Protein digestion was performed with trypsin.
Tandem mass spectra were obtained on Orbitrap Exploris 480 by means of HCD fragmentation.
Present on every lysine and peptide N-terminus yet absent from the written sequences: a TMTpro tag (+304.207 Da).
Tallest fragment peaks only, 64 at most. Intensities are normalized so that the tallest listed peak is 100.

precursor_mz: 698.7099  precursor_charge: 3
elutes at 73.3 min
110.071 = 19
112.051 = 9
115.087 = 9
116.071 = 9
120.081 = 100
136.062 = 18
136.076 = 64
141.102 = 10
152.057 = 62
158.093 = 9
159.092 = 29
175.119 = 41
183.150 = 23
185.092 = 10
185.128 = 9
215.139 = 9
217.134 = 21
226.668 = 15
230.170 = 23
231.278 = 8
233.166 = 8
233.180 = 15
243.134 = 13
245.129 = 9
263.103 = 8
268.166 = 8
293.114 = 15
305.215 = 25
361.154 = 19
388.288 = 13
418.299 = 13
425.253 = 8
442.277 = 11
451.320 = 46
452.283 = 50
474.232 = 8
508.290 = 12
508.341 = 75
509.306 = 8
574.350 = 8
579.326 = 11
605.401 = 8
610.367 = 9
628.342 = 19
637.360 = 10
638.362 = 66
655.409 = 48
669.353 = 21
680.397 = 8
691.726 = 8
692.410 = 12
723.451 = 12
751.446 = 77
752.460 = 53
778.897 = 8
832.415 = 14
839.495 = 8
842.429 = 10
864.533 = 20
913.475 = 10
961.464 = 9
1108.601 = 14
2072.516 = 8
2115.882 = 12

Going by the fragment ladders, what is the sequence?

The neutral mass is 2093.108 Da for the 3+ precursor at m/z 698.7099.

y fragments, read from the C-terminus, starting with one water and one proton (19.018):
y1 451.320: +432.302 = K(+304.21)
y2 508.341: +57.021 = G
y3 655.409: +147.068 = F
y4 752.460: +97.051 = P
y5 839.495: +87.035 = S
Gap from the last y ion to MH+: 1254.62 = an unresolved gap

b-ion ladder, read starting at the N-terminus, from a single proton (1.007):
b1 452.283: +451.276 = F with the terminal +304.21
b2 638.362: +186.079 = W
b3 751.446: +113.084 = L/I
b4 864.533: +113.087 = L/I
b6 1108.601: +244.068 = perhaps D + E (order unknown)

Joining the ladders at b 1108.601 and y 839.495: 147.03 = M(+15.99)

The steps fix FWLL{244.068}M(ox)SPFGK, where a mass stands for residues that they leave open. Any L could be I.

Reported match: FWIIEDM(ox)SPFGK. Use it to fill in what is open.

244.068 Da is ED, whose residues add up to 244.070.
Total: 2093.115 Da calculated, 2093.108 Da from the precursor.

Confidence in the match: 99%
Ion assignments: 120.081 = imm. F | 159.092 = imm. W | 185.092 = SP internal | 215.139 = IE-CO internal | 217.134 = PF-CO internal | 243.134 = IE internal | 245.129 = PF internal | 305.215 = intact tag | 451.320 = y1 | 452.283 = b1 | 508.341 = y2 | 610.367 = a2 | 638.362 = b2 | 655.409 = y3 | 723.451 = a3 | 751.446 = b3 | 752.460 = y4 | 839.495 = y5 | 864.533 = b4 | 1108.601 = b6